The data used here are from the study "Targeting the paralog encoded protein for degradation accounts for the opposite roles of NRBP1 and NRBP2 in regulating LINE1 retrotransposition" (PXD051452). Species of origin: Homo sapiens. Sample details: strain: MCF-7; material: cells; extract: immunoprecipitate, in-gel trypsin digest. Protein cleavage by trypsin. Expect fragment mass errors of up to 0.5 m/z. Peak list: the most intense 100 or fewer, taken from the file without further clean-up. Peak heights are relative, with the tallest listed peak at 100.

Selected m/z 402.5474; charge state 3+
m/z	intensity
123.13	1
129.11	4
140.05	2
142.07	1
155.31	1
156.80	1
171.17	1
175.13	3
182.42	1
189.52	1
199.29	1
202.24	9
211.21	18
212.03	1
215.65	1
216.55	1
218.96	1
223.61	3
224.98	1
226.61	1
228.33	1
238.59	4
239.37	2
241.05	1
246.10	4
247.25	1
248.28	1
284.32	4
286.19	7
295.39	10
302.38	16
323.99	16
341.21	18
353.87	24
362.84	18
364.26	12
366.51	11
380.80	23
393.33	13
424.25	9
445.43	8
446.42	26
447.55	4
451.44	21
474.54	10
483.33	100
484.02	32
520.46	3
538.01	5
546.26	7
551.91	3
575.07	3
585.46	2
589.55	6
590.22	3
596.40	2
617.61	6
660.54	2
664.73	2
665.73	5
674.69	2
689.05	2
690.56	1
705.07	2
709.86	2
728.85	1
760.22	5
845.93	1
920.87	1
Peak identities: 175.13 [y1 +R], 446.42 [y4 +EAA], 589.55 [y5 +E[+14.0157]], 295.39 [y5²⁺], 660.54 [y6 +A], 353.87 [y9³⁺ +REL], 617.61 [b5], 380.80 [b6²⁺ +E[+14.0157]], 445.43 [b7²⁺ +E], 447.55 [y4 isotope]
Leading candidate: FRELAE[+14.0157]EAAR (good, 90%)
Modifications: methylation on E6; Elemental formula: C52H84N16O17; Calculated mass: 1204.6200 Da; Error: +0.3 ppm; Backbone bonds with an ion: 6 of 9; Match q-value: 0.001; Protein match: Plectin (PLEC, Q15149); Protein's organism: Homo sapiens; Residues the ladder does not order: R2-L4